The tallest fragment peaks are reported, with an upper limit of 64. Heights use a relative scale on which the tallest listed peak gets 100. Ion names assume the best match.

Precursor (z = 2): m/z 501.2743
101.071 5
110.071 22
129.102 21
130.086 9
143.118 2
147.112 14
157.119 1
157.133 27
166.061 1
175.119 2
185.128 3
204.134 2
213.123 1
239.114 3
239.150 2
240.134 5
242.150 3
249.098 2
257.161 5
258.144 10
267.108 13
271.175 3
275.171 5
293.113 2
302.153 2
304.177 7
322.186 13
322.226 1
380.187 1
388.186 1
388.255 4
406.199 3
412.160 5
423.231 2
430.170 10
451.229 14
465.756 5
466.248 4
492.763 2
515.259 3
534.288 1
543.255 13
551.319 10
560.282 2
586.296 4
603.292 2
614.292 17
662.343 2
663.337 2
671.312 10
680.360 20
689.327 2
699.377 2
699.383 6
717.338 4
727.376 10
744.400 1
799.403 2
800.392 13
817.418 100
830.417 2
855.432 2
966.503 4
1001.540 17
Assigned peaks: 147.112 = y1 | 275.171 = y2 | 388.255 = y3 | 551.319 = y4 | 680.360 = y5 | 817.418 = y6 | 465.756 = y7^2 | 185.128 = b2 | 322.186 = b3 | 451.229 = b4 | 614.292 = b5 | 727.376 = b6 | 855.432 = b7 | 129.102 = y1-H2O | 130.086 = y1-NH3 | 257.161 = y2-H2O | 258.144 = y2-NH3 | 534.288 = y4-NH3 | 662.343 = y5-H2O | 663.337 = y5-NH3 | 799.403 = y6-H2O | 800.392 = y6-NH3 | 304.177 = b3-H2O | 157.133 = a2 | 423.231 = a4 | 586.296 = a5 | 699.383 = a6 | 492.763 = parent-NH3^2 | 1001.540 = parent | 239.114 = internal-HE-CO | 242.150 = internal-LQ | 249.098 = internal-HE-H2O | 267.108 = internal-HE | 293.113 = internal-EY | 388.186 = internal-EYL-H2O | 406.199 = internal-EYL | 412.160 = internal-HEY-H2O | 430.170 = internal-HEY | 543.255 = internal-IHEY | 101.071 = immonium Q | 110.071 = immonium H
Ranked matches:
1) AIHEYLQK (very high)
PTMs: none
Calculated mass: 1000.5342 Da
Matched intensity: 88%
Bond coverage: 7 of 7
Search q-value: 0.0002
Order not fixed by the main ion series: none

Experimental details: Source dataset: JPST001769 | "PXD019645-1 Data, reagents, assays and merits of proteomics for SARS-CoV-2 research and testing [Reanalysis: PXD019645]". Digestion of the proteins employed trypsin. Instrument: Orbitrap Fusion Lumos.